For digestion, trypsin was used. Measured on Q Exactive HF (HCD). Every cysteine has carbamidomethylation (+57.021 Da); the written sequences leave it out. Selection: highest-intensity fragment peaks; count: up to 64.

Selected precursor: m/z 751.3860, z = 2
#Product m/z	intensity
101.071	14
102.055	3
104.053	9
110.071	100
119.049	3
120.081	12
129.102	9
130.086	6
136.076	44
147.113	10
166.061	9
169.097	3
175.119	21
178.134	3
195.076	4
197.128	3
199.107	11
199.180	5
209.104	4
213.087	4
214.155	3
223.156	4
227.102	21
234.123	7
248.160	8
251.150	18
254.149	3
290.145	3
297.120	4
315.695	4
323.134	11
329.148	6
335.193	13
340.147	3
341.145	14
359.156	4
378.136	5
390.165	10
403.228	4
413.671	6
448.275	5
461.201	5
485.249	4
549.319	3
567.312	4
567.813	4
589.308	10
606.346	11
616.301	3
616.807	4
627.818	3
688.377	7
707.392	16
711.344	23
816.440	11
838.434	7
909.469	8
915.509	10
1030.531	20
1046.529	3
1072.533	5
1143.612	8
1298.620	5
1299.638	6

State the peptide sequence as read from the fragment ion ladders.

Neutral mass 1500.757 Da (precursor m/z 751.3860, 2+).

y ions, from the C-terminus, starting at water plus a proton (19.018):
y1 175.119: +156.101 = R
y2 290.145: +115.026 = D
y3 403.228: +113.083 = L/I
y4 589.308: +186.080 = W
y5 688.377: +99.069 = V
y6 816.440: +128.063 = Q
y7 915.509: +99.069 = V
y8 1030.531: +115.022 = D
y9 1143.612: +113.081 = L/I
Last y ion to MH+: 358.15 = a stretch that the mass alone does not identify

Combined: [358.15]LDVQVWLDR. These steps give only the mass of each gap. L = Leu or Ile.

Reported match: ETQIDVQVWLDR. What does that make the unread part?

358.15 = ETQ (calculated 358.149)
Its calculated mass is 1500.757 Da, and the precursor gives 1500.757.

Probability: 0.99
Assigned peaks:
ion	m/z
y1 +R	175.119
y2 +D	290.145
y3 +L	403.228
y4 +W	589.308
y5 +V	688.377
y6 +Q	816.440
y7 +V	915.509
y8 +D	1030.531
y9 +I	1143.612
b3 +ETQ	359.156
b2-H2O	213.087
b3-H2O	341.145
a1	102.055
Q immonium	101.071